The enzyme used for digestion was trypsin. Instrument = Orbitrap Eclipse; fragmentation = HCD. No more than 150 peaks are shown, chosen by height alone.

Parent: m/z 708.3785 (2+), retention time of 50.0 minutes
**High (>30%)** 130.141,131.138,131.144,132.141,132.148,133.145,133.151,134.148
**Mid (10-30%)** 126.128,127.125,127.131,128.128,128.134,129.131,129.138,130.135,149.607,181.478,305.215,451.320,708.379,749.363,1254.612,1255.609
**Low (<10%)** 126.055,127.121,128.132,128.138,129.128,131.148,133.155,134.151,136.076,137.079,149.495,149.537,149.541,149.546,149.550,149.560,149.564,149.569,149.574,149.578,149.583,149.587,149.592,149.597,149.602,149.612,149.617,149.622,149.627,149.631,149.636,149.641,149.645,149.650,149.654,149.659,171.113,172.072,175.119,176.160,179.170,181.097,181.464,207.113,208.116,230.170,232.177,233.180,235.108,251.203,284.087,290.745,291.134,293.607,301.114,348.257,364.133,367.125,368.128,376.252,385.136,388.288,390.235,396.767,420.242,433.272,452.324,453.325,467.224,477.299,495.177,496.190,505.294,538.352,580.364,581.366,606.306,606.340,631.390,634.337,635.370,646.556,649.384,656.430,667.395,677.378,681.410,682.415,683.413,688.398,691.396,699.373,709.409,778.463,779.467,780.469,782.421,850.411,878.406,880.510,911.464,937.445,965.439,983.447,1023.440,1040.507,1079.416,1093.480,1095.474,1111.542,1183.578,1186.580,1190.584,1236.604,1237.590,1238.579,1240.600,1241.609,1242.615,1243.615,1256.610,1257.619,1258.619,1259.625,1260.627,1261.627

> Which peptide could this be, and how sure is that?
[TMTpro]-AEEDESK[TMTpro] 0.99

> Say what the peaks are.
451.32 y1 +K[TMTpro], 538.35 y2 +S, 667.40 y3 +E, 782.42 y4 +D, 911.46 y5 +E, 1040.51 y6 +E, 376.25 b1 +[TMTpro]-A, 505.29 b2 +E, 634.34 b3 +E, 749.36 b4 +D, 878.41 b5 +E, 965.44 b6 +S, 649.38 y3-H2O, 348.26 a1, 477.30 a2, 606.34 a3, 850.41 a5, 937.45 a6, 699.37 precursor-H2O 2+, 708.38 precursor 2+, 305.22 tag ion, 126.13 reporter, 127.12 reporter, 127.13 reporter, 127.13 reporter, 128.13 reporter, 128.13 reporter, 128.13 reporter, 128.14 reporter, 129.13 reporter, 129.13 reporter, 129.14 reporter, 130.14 reporter, 130.14 reporter, 131.14 reporter, 131.14 reporter, 131.15 reporter, 132.14 reporter, 132.15 reporter, 133.15 reporter, 133.15 reporter, 133.16 reporter, 134.15 reporter, 134.15 reporter, 452.32 y1 13C, 453.33 y1 13C2

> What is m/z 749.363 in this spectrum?
m/z 749.363 is labelled b4, which refers to the first 4 residues (AEED), charge 1+.

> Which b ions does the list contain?
b1, b2, b3, b4, b5 and b6.